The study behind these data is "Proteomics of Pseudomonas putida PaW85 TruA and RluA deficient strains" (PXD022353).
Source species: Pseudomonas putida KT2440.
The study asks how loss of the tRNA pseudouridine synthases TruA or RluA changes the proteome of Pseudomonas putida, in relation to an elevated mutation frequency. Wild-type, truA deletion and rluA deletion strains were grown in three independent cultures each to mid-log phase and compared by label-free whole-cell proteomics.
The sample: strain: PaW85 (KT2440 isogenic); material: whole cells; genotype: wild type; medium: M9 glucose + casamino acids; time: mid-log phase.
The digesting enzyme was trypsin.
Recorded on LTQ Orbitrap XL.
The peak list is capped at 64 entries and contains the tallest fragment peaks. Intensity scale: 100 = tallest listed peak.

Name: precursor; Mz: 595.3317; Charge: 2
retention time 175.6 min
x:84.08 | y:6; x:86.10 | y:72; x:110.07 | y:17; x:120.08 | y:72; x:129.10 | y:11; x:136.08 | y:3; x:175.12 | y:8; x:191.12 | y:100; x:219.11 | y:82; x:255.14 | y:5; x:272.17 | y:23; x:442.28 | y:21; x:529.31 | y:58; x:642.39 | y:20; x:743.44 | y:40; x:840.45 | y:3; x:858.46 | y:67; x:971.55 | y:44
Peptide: AFLDTLSGLPR
Confidence: 99%
Modified residues: none | Mass error: -1.2 ppm | Matched intensity: 94% | Cleavages seen: 8 of 10 | Observed mass: 1188.649 Da
Matched peaks: L/I immonium = 86.10 | F immonium = 120.08 | y1 = 175.12 | a2 = 191.12 | b2 = 219.11 | y2-NH3 = 255.14 | y2 = 272.17 | y4 = 442.28 | y5 = 529.31 | y6 = 642.39 | y7 = 743.44 | y8-H2O = 840.45 | y8 = 858.46 | y9 = 971.55